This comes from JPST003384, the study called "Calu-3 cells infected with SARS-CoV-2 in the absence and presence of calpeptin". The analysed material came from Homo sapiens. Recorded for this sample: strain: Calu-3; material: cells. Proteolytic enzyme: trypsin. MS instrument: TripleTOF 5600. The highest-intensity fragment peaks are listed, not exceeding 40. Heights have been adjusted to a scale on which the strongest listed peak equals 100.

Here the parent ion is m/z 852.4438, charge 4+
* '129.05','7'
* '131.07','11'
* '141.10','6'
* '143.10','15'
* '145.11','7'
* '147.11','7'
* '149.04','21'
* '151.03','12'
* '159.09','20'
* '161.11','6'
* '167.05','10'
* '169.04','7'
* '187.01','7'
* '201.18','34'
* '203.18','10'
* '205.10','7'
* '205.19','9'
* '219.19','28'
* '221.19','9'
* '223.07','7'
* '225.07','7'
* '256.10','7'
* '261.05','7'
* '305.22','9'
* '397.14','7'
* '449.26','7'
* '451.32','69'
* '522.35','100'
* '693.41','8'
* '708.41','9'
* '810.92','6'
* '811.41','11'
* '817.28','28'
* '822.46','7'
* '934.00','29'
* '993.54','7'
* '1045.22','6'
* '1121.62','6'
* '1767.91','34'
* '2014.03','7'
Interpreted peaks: 451.32 (y1), 522.35 (y2), 993.54 (y6), 1121.62 (y8), 449.26 (b2), 810.92 (b12++), 1767.91 (b13), 934.00 (b14++), 2014.03 (b15), 811.41 (y13-H2O++), 159.09 (immonium W)
Leading candidate: (+304.21)-SGPFGQIFRPDNFVFGQSGAGNNWAK(+304.21) - highly likely, 90%
Modifications: an iTRAQ 8-plex tag on the N-terminus and an iTRAQ 8-plex tag on K26 | Cleavages seen: 9 of 25 | Residues whose order the peaks leave open: S1-G2, P3-N12, G16-S18, G19-A20, G21-W24